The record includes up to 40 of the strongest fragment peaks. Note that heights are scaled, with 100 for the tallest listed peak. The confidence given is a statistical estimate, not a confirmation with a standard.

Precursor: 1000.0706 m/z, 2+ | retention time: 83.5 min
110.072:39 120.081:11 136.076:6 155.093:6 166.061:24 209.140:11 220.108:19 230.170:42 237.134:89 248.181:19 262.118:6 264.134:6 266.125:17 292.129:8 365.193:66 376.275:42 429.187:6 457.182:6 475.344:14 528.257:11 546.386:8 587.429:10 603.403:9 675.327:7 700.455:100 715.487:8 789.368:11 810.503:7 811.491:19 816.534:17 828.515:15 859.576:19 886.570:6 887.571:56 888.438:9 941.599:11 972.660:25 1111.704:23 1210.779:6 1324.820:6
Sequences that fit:
* VHQYFNVGLIQPGAVK[TMT6plex] | almost certain, 99%
Modifications: a TMT 6/10/11-plex tag on K16
Mass error: +0.6 ppm
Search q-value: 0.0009
Protein match: Complement C3 (C3, Q2UVX4)
Taxon: Bos taurus
Stretches of unproven order: V1-H2, G8-L9
Peak annotations: 700.46 [y5] | 237.13 [b2] | 365.19 [b3] | 230.17 [cleaved tag] | 376.28 [y1] | 110.07 [immonium H] | 1111.70 [y9] | 811.49 [y6-NH3] | 266.13 [int(HQ)] | 828.52 [y6] | 475.34 [y2] | 941.60 [y7] | 528.26 [b4] | 789.37 [b6] | 120.08 [immonium F] | 209.14 [a2] | 603.40 [y4] | 888.44 [b7] | 292.13 [int(QY)] | 546.39 [y3] | 675.33 [b5] | 264.13 [int(QY-CO)] | 136.08 [immonium Y] | 1210.78 [y10] | 429.19 [int(HQY)] | 1324.82 [y11] | 262.12 [int(FN)]

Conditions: organism=Bos taurus. Sample conditions: material: serum. The proteins were cleaved with trypsin. Measurements were performed with Q Exactive as the instrument.